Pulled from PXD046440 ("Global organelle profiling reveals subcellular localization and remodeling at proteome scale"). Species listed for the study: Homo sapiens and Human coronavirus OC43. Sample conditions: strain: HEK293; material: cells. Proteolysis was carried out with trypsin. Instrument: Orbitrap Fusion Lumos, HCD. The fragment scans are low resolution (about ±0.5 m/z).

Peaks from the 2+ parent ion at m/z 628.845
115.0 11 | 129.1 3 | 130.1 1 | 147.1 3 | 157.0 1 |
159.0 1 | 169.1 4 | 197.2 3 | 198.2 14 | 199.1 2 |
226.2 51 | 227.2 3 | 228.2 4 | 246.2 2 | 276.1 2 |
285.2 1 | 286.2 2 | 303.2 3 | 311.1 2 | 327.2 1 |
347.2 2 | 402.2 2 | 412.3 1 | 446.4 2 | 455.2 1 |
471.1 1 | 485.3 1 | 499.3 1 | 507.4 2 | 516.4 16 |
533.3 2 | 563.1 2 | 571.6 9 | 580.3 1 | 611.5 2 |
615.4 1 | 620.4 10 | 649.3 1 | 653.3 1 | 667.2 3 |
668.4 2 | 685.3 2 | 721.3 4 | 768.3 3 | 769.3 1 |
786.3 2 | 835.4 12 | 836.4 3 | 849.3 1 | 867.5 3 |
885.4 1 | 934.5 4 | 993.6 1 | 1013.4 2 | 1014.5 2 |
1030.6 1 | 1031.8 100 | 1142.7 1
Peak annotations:
- y1, 147.1
- y3, 347.2
- y7, 721.3
- y8, 835.4
- y9, 934.5
- y10, 1031.8
- b2, 226.2
- y1-H2O, 129.1
- y2-H2O, 228.2
- y10-NH3, 1014.5
- y10-H2O 2+, 507.4
- y11-H2O 2+, 571.6
- a2, 198.2
- y10 2+ or y5-NH3, 516.4
- y8 M+1, 836.4
Best candidate: PQPVNTSSVTVK
Match confidence: 0.99
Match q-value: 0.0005
Protein's organism: Homo sapiens